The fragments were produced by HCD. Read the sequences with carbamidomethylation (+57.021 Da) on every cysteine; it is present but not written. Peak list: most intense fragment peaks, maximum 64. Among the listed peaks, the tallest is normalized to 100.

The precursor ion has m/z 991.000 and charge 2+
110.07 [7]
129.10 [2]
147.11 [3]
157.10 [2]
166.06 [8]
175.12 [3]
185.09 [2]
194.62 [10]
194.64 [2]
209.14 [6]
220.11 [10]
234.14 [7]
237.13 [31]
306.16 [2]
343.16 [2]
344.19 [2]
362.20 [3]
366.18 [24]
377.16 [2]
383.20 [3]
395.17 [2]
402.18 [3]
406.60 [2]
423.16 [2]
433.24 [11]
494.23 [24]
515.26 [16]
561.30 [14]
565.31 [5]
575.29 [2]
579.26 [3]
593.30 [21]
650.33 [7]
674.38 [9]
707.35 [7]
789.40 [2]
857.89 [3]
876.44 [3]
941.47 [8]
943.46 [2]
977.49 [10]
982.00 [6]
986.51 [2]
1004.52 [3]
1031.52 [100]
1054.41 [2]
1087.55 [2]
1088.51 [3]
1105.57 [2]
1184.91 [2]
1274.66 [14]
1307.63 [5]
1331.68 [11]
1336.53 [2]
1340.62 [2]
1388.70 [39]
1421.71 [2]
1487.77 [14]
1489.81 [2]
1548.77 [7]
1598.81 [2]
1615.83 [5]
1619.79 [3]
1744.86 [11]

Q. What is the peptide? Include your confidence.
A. VHEQVGGPSLTSDLQAQSK
Reliability: 99%
Not ruled out: nothing close

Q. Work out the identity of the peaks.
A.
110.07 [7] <imm(H)>
129.10 [2] <y1-H2O>
147.11 [3] <y1>
157.10 [2] <internal VG>
166.06 [8] <?>
175.12 [3] <?>
185.09 [2] <internal PS>
194.62 [10] <?>
194.64 [2] <?>
209.14 [6] <a2>
220.11 [10] <?>
234.14 [7] <y2>
237.13 [31] <b2>
306.16 [2] <?>
343.16 [2] <?>
344.19 [2] <y3-H2O>
362.20 [3] <y3>
366.18 [24] <b3>
377.16 [2] <internal HEQ-H2O>
383.20 [3] <?>
395.17 [2] <internal HEQ>
402.18 [3] <?>
406.60 [2] <?>
423.16 [2] <?>
433.24 [11] <y4>
494.23 [24] <b4>
515.26 [16] <?>
561.30 [14] <y5>
565.31 [5] <a5>
575.29 [2] <b5-H2O>
579.26 [3] <?>
593.30 [21] <b5>
650.33 [7] <b6>
674.38 [9] <y6>
707.35 [7] <b7>
789.40 [2] <y7>
857.89 [3] <?>
876.44 [3] <y8>
941.47 [8] <y18^2+>
943.46 [2] <?>
977.49 [10] <y9>
982.00 [6] <precursor-H2O^2+>
986.51 [2] <b10-H2O>
1004.52 [3] <b10>
1031.52 [100] <?>
1054.41 [2] <?>
1087.55 [2] <b11-H2O>
1088.51 [3] <?>
1105.57 [2] <b11>
1184.91 [2] <?>
1274.66 [14] <y12>
1307.63 [5] <b13>
1331.68 [11] <y13>
1336.53 [2] <?>
1340.62 [2] <?>
1388.70 [39] <y14>
1421.71 [2] <?>
1487.77 [14] <y15>
1489.81 [2] <?>
1548.77 [7] <b15>
1598.81 [2] <y16-NH3>
1615.83 [5] <y16>
1619.79 [3] <b16>
1744.86 [11] <y17>

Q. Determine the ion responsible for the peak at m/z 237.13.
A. m/z 237.13 is b2: the first 2 residues (VH), charge 1+.